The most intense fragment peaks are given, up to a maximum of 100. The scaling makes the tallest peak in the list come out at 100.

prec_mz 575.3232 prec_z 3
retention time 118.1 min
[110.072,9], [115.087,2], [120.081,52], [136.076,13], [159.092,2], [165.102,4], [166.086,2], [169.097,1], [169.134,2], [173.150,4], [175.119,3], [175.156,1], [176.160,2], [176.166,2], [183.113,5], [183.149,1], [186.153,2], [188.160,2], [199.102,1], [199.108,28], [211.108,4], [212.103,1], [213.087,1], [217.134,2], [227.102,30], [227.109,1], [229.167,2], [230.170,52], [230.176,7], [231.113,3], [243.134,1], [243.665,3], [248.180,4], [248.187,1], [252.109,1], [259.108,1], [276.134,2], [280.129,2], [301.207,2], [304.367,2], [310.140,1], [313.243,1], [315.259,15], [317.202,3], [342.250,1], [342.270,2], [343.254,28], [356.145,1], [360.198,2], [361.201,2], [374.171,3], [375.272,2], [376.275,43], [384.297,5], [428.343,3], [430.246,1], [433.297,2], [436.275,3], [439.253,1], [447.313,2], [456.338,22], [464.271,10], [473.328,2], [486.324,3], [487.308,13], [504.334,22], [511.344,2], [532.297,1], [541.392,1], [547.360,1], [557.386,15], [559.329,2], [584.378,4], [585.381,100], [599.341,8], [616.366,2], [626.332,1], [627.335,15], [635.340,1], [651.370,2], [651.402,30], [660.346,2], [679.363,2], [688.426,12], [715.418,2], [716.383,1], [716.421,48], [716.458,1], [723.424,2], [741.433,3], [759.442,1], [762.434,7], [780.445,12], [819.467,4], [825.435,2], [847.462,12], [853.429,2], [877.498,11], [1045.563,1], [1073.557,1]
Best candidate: (tmt)-IIEMMPEFQK(tmt) (prob. 0.99)
PTMs: a TMT 6/10/11-plex tag on the N-terminus and a TMT 6/10/11-plex tag on K10
Intensity explained: 75%
Bonds covered: 9 of 9
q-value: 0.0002
Taxon: Homo sapiens
Stretches of unproven order: none
Explained peaks:
- imm(F), 120.081
- internal-PE-CO, 199.108
- internal-PE, 227.102
- whole tag, 230.170
- internal-IE, 243.134
- internal-FQ, 276.134
- a1+, 315.259
- b1+, 343.254
- internal-IEM, 374.171
- y1+, 376.275
- a2+, 428.343
- y5-H2O++, 430.246
- y5++, 439.253
- b2+, 456.338
- y2-H2O+, 486.324
- y2-NH3+, 487.308
- y2+, 504.334
- a3+, 557.386
- b3+, 585.381
- y3+, 651.402
- a4+, 688.426
- b4+, 716.421
- y4-H2O+, 762.434
- y4+, 780.445
- a5+, 819.467
- b5+, 847.462
- y5+, 877.498
- a7+, 1045.563
- b7+, 1073.557

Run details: In terms of species, the sample is from Homo sapiens. Sample conditions: run type: fraction series; material: cells; fraction: 6. Cleavage enzyme: trypsin. Note that the data were acquired on Q Exactive HF with HCD fragmentation.